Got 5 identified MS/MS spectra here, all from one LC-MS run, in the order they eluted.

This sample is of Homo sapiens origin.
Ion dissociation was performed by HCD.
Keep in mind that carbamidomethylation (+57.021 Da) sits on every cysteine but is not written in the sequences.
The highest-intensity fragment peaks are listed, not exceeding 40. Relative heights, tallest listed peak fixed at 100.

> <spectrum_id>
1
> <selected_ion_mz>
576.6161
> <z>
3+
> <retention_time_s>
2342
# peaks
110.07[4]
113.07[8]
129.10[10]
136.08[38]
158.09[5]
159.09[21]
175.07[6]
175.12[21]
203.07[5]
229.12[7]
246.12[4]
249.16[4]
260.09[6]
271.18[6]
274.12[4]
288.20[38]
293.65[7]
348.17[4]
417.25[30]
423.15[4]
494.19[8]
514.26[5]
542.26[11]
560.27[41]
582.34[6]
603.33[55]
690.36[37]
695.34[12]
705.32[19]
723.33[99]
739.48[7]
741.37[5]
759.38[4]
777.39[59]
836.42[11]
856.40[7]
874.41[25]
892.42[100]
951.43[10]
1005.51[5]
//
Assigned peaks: imm Y 136.08 | y1-NH3 158.09 | imm W 159.09 | internal SS 175.07 | y1 175.12 | internal DS 203.07 | internal ID 229.12 | internal SW-CO 246.12 | internal SGD 260.09 | y2-NH3 271.18 | internal SW 274.12 | y2 288.20 | y4-NH3++ 293.65 | y3 417.25 | internal SGDY 423.15 | b6-H2O 542.26 | b6 560.27 | y4 603.33 | y5 690.36 | a7 695.34 | b7-H2O 705.32 | b7 723.33 | y6-H2O 759.38 | y6 777.39 | b8 836.42 | y7-H2O 874.41 | y7 892.42 | y8 1005.51
Plausible peptides:
* KTASGDYIDSSWELR (confident, 99%)
Monoisotopic mass: 1726.8162 Da | Precursor error: +5.9 ppm | Intensity explained: 90% | Cleavages seen: 9 of 14 | Precursor neutral mass: 1726.826 Da

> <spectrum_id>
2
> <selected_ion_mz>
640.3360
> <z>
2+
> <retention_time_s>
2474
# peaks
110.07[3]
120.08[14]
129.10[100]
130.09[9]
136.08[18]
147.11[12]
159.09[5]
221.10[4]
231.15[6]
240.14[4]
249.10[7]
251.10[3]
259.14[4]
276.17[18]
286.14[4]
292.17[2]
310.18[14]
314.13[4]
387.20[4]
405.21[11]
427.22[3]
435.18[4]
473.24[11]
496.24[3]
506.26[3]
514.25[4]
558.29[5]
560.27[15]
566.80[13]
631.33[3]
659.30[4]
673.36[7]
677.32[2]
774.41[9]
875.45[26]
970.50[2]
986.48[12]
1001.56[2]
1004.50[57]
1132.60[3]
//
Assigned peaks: imm F 120.08 | y1-H2O 129.10 | y1-NH3 130.09 | imm Y 136.08 | y1 147.11 | internal SY 251.10 | b2-NH3 259.14 | b2 276.17 | y2-H2O 292.17 | y2 310.18 | b3-H2O 387.20 | b3 405.21 | y3 473.24 | b4 506.26 | y9-NH3++ 558.29 | y4 560.27 | y9++ 566.80 | parent-H2O++ 631.33 | y5 673.36 | y6 774.41 | y7 875.45 | b8 970.50 | y8-H2O 986.48 | y8 1004.50 | y9 1132.60
Plausible peptides:
* FKETTLSYYK (confident, 99%)
Monoisotopic mass: 1278.6496 Da | Precursor error: +6.1 ppm | Intensity explained: 86% | Cleavages seen: 9 of 9 | Precursor neutral mass: 1278.657 Da

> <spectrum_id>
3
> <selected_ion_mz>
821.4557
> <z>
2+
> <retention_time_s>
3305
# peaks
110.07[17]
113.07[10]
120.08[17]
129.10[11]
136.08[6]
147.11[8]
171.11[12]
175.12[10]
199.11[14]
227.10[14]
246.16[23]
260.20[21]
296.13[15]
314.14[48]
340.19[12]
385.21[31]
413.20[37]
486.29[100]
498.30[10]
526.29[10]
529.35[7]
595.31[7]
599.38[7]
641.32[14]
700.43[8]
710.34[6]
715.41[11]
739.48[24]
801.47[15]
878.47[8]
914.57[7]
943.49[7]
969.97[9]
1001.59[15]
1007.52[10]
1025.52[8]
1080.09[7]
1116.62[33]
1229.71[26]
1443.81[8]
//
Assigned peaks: y1-H2O 129.10 | y1 147.11 | a2 171.11 | b2 199.11 | internal PE 227.10 | y2 260.20 | b3-H2O 296.13 | b3 314.14 | internal IPE 340.19 | a4 385.21 | b4 413.20 | y4 486.29 | a5 498.30 | b5 526.29 | y5 599.38 | b6 641.32 | y6 700.43 | b7-H2O 710.34 | y7 801.47 | y8 914.57 | y9 1001.59 | b10-H2O 1025.52 | y10 1116.62 | y11 1229.71 | y13 1443.81
Plausible peptides:
* PTDVLDSLTTIPELK (confident, 99%)
Monoisotopic mass: 1640.8873 Da | Precursor error: +5.8 ppm | Intensity explained: 74% | Cleavages seen: 12 of 14 | Precursor neutral mass: 1640.897 Da

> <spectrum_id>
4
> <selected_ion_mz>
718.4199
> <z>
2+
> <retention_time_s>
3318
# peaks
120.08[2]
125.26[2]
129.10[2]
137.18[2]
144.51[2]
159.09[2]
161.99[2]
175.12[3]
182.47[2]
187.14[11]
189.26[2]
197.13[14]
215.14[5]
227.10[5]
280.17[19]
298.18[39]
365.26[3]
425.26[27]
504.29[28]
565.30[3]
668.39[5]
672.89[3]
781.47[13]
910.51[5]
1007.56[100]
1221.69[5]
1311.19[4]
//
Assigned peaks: y1 175.12 | a2 187.14 | b2-H2O 197.13 | b2 215.14 | internal PE 227.10 | b3-H2O 298.18 | y3 425.26 | y8++ 504.29 | y5 668.39 | y6 781.47 | y7 910.51 | y8 1007.56 | y10 1221.69
Plausible peptides:
* LTTIPELKDHLR (confident, 99%)
Monoisotopic mass: 1434.8195 Da | Precursor error: +4.0 ppm | Intensity explained: 83% | Cleavages seen: 7 of 11 | Precursor neutral mass: 1434.825 Da

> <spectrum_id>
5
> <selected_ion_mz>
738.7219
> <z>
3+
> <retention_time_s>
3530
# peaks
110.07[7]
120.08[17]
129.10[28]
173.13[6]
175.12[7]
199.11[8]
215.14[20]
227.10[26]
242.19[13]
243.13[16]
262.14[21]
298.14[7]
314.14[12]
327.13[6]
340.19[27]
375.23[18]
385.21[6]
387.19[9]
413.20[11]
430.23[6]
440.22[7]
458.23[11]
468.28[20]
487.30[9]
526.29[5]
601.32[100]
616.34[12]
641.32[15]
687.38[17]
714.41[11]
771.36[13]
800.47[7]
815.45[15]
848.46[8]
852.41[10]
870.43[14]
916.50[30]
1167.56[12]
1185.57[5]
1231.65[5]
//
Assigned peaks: internal PT 199.11 | a2 215.14 | internal PE 227.10 | internal LK 242.19 | b2 243.13 | y2 262.14 | internal PTD 314.14 | internal IPE 340.19 | y3 375.23 | b4 387.19 | internal PTDV 413.20 | a5 430.23 | b5-H2O 440.22 | b5 458.23 | internal PELK 468.28 | internal PTDVL 526.29 | y5 601.32 | internal PTDVLD 641.32 | y6 714.41 | b8 771.36 | y7 815.45 | b9-H2O 852.41 | b9 870.43 | y8 916.50 | b12-H2O 1167.56 | b12 1185.57 | y11 1231.65
Plausible peptides:
* LEGSAPTDVLDSLTTIPELKD (confident, 99%)
Monoisotopic mass: 2213.1315 Da | Precursor error: +5.6 ppm | Intensity explained: 77% | Cleavages seen: 13 of 20 | Precursor neutral mass: 2213.144 Da